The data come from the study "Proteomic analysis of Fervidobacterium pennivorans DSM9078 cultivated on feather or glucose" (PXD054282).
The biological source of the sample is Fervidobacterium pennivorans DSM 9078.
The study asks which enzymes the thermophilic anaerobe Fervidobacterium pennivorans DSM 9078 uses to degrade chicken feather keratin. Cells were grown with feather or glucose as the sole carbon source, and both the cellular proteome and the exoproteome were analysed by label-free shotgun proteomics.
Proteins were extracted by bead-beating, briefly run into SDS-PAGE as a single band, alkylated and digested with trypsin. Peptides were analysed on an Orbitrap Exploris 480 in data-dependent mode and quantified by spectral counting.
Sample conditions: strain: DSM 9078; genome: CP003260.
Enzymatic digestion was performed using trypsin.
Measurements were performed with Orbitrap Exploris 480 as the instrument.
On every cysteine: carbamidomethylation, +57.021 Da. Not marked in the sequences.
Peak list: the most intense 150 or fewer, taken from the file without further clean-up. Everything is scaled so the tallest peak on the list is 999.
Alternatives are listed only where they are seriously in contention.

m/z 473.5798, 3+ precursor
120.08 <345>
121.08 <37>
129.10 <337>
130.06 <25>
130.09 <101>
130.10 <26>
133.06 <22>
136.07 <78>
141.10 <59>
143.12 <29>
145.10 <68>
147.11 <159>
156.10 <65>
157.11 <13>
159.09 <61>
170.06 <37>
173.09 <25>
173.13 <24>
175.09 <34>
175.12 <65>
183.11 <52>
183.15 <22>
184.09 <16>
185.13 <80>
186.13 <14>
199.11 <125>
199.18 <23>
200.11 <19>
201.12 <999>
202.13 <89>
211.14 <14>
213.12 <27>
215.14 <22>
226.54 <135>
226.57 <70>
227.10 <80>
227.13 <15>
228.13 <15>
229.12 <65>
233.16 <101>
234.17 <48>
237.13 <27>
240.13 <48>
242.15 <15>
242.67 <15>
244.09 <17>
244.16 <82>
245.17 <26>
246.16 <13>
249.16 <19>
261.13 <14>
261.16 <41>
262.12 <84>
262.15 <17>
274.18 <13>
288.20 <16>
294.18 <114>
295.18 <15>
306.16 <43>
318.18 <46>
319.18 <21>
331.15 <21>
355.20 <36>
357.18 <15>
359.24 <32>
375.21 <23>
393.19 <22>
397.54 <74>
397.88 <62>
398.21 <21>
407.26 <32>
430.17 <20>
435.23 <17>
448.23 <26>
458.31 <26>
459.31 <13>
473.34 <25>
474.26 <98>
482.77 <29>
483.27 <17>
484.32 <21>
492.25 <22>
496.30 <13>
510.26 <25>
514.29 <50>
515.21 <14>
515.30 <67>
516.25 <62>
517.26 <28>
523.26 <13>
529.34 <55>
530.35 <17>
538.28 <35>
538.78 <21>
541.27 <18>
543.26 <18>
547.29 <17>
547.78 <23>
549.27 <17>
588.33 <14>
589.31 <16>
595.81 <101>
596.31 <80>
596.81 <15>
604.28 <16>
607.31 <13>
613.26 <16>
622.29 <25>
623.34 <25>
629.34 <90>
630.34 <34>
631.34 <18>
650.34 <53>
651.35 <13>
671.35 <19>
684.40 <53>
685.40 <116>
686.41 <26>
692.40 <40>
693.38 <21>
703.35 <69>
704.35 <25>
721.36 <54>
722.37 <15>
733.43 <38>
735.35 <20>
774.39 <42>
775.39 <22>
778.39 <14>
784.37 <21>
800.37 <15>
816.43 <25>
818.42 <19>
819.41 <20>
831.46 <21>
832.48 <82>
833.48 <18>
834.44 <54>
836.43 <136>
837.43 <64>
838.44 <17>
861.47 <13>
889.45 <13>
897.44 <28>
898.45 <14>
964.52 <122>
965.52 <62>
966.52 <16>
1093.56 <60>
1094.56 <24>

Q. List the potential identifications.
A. DIPEKWNELFK (almost certain, 99%)

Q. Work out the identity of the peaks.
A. 120.08 -> imm(F) | 121.08 -> imm(F) M+1 | 129.10 -> y1-H2O | 130.09 -> y1-NH3 | 130.10 -> y1-H2O M+1 | 147.11 -> y1 | 159.09 -> imm(W) | 183.15 -> internal IP-CO | 199.11 -> internal PE-CO | 200.11 -> internal PE-CO M+1 | 201.12 -> a2 | 202.13 -> a2 M+1 | 211.14 -> internal IP | 227.10 -> internal PE | 229.12 -> b2 | 233.16 -> internal LF-CO | 244.09 -> internal NE | 261.16 -> internal LF | 294.18 -> y2 | 295.18 -> y2 M+1 | 355.20 -> internal PEK | 357.18 -> internal NEL | 397.54 -> y9+++ | 397.88 -> y9+++ M+1 | 407.26 -> y3 | 430.17 -> internal WNE | 482.77 -> y7++ | 483.27 -> y7++ M+1 | 538.28 -> y8-H2O++ | 543.26 -> internal WNEL | 547.29 -> y8++ | 547.78 -> y8++ M+1 | 595.81 -> y9++ | 596.31 -> y9++ M+1 | 596.81 -> y9++ M+2 | 650.34 -> y5 | 651.35 -> y5 M+1 | 818.42 -> y6-H2O | 836.43 -> y6 | 837.43 -> y6 M+1 | 838.44 -> y6 M+2 | 964.52 -> y7 | 965.52 -> y7 M+1 | 966.52 -> y7 M+2 | 1093.56 -> y8 | 1094.56 -> y8 M+1